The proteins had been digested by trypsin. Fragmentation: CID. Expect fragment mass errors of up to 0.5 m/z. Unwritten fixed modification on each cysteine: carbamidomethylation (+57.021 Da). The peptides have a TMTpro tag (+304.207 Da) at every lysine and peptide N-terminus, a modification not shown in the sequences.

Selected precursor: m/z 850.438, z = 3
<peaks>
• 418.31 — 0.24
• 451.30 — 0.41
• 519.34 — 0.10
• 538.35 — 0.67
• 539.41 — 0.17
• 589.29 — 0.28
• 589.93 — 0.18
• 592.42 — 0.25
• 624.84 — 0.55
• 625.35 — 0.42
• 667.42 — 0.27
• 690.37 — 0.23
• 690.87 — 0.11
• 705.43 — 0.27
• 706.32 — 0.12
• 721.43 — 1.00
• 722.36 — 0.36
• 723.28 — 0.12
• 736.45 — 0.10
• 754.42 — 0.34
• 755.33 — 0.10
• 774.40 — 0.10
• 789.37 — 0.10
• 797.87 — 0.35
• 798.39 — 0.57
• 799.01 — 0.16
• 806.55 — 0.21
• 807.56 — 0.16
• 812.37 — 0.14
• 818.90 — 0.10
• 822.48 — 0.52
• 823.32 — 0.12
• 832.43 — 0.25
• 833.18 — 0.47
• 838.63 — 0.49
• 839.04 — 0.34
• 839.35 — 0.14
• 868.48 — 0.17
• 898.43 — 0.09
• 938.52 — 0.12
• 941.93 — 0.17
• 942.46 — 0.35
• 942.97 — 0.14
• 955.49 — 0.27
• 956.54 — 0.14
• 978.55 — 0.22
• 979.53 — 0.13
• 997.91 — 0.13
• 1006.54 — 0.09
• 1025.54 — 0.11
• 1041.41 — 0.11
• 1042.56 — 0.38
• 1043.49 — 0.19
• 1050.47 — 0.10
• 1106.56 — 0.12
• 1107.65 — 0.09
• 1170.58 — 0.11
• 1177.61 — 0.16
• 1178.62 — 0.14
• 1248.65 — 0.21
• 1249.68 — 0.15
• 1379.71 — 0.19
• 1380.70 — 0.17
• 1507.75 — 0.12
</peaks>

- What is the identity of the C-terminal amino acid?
  K, lysine.

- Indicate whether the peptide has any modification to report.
  No, none to report.

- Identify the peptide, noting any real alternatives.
  STVLTNGEAAMQSSNSESK (almost certain)

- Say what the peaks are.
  [(538.35, "y2"), (798.39, "b13^2+"), (624.84, "b10^2+"), (451.30, "y1"), (1042.56, "y7"), (942.46, "b16^2+"), (754.42, "y4"), (589.29, "b9^2+"), (955.49, "y6"), (705.43, "b4"), (667.42, "y3"), (832.43, "b14-18^2+"), (592.42, "b3"), (690.37, "b11^2+"), (806.55, "b5 or y13-18^2+"), (1248.65, "b10"), (1043.49, "y7 isotope"), (1379.71, "b11"), (539.41, "y2 isotope"), (1380.70, "b11 isotope"), (868.48, "y5"), (1177.61, "b9"), (1249.68, "b10 isotope"), (1178.62, "b9 isotope"), (956.54, "y6 isotope"), (706.32, "b4 isotope"), (1106.56, "b8"), (938.52, "y6-17"), (1507.75, "b12"), (1170.58, "y8"), (1025.54, "y7-17"), (755.33, "y4 isotope"), (736.45, "y4-18"), (1050.47, "b18^2+"), (1107.65, "b8 isotope"), (898.43, "b15^2+"), (1006.54, "b17^2+")]

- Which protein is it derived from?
  ATP-dependent RNA helicase DDX18 (DDX18, Q9NVP1), residues 90 to 108.

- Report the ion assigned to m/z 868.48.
  What appears at m/z 868.48 is y5, namely the last 5 residues (NSESK), charge 1+.

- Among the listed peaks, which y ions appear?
  y1, y2, y3, y4, y5, y6, y7 and y8.